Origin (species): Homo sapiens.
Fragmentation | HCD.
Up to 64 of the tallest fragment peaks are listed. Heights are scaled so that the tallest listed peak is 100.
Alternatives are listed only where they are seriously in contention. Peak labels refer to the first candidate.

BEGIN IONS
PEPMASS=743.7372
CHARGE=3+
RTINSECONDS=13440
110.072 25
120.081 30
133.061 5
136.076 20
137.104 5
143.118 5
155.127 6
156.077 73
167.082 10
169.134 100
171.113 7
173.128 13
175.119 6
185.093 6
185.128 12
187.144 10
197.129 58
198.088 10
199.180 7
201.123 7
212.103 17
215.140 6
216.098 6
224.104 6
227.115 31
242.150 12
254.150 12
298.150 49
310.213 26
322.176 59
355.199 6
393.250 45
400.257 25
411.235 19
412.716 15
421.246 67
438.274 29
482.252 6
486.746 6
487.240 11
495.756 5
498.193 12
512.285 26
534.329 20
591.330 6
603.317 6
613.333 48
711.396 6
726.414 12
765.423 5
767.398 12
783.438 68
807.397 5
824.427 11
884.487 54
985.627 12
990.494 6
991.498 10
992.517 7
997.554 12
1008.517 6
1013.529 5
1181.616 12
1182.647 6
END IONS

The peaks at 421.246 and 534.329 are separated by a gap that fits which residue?
Measured gap 113.083 versus residue mass 113.084: a match to leucine or isoleucine (L/I).

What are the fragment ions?
156.077 = y1 +H, 227.115 = y2 +A, 298.150 = y3 +A, 411.235 = y4 +I, 512.285 = y5 +T, 613.333 = y6 +T, 726.414 = y7 +L, 783.438 = y8 +G, 884.487 = y9 +T, 591.330 = y12 2+ +PSL, 322.176 = b3 +(-17.03)-QIP, 421.246 = b4 +V, 534.329 = b5 +L, 765.423 = y8-H2O, 197.129 = a2, 393.250 = a4, 143.118 = int GL-CO, 167.082 = int PS-H2O, 171.113 = int GL, 173.128 = int SL-CO, 185.093 = int PS, 185.128 = int IA, 187.144 = int LT-CO, 198.088 = int TN-H2O, 201.123 = int SL, 215.140 = int LT, 216.098 = int TN, 242.150 = int LQ, 310.213 = int IPV, 355.199 = int GPSL, 438.274 = int PVLQ, 110.072 = imm. H

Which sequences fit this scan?
(-17.03)-QIPVLQTNNGPSLTGLTTIAAH
Assignment confidence: very strong, 99%

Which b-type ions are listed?
b3, b4 and b5.

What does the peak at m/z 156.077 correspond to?
At m/z 156.077: y1, corresponding to the last residue (H), charge 1+.